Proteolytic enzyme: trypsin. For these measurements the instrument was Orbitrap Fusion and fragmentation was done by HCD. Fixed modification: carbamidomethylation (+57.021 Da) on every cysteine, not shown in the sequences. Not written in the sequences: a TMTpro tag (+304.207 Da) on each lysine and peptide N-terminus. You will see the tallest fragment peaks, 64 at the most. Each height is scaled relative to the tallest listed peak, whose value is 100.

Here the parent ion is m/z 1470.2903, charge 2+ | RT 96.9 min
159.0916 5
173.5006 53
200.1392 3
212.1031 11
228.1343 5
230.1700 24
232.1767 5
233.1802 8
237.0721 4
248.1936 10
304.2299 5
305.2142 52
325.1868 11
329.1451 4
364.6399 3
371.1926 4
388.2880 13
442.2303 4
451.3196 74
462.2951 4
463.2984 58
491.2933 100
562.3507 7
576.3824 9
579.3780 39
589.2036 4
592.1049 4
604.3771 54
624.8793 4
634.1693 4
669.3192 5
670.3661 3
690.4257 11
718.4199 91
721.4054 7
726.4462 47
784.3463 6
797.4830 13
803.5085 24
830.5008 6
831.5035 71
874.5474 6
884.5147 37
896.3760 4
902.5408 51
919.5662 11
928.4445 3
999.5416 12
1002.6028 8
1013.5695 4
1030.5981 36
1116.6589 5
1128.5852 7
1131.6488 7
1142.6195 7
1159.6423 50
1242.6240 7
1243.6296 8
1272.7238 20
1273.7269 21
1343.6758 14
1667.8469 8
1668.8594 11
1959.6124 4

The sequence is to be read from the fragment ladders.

The precursor ion at m/z 1470.2903 carries charge 2+, so its neutral mass is 2938.566 Da.

y series, C-terminal end first, starting from the mass of water plus a proton (19.018):
y1 451.3196: +432.3018 = K(+304.21)
y2 579.3780: +128.0584 = Q
y3 726.4462: +147.0682 = F
y4 797.4830: +71.0368 = A
y5 884.5147: +87.0317 = S
y6 999.5416: +115.0269 = D
y7 1128.5852: +129.0436 = E
y8 1242.6240: +114.0388 = N
y9 1343.6758: +101.0518 = T
y? 1667.8469: +324.1711 = unidentified residues
Final y -> MH+: 1271.73 = unidentified residues

Reading from the N-terminal end, the b series starts at a proton (1.007):
b1 491.2933: +490.2860 = W with the terminal +304.21
b2 604.3771: +113.0838 = L/I
b3 718.4199: +114.0428 = N
b4 831.5035: +113.0836 = L/I
b5 902.5408: +71.0373 = A
b6 1030.5981: +128.0573 = Q
b7 1159.6423: +129.0442 = E
b8 1272.7238: +113.0815 = L/I

Putting the steps together: WLNLAQEL<324.1711>TNEDSAFQK. This is not a full sequence. Mass does not tell L from I, so L stands for either.

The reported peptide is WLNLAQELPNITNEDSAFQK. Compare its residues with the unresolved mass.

PNI weighs 324.180, for the gap of 324.1711.
The whole peptide comes to 2938.569 Da, against 2938.566 measured.

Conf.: 0.99
Assigned peaks: {"451.3196": "y1", "579.3780": "y2", "726.4462": "y3", "797.4830": "y4", "884.5147": "y5", "999.5416": "y6", "1128.5852": "y7", "1242.6240": "y8", "1343.6758": "y9", "1667.8469": "y12", "491.2933": "b1", "604.3771": "b2", "718.4199": "b3", "831.5035": "b4", "902.5408": "b5", "1030.5981": "b6", "1159.6423": "b7", "1272.7238": "b8", "562.3507": "y2-NH3", "1013.5695": "b6-NH3", "1142.6195": "b7-NH3", "463.2984": "a1", "576.3824": "a2", "690.4257": "a3", "803.5085": "a4", "874.5474": "a5", "1002.6028": "a6", "1131.6488": "a7", "200.1392": "internal LN-CO", "212.1031": "internal PN", "228.1343": "internal LN", "325.1868": "internal LPN", "329.1451": "internal AQE", "371.1926": "internal QEL", "442.2303": "internal LAQE", "669.3192": "internal PNITNE", "159.0916": "immonium W", "305.2142": "intact tag", "1243.6296": "y8 M+1", "1273.7269": "b8 M+1", "1668.8594": "y12 M+1"}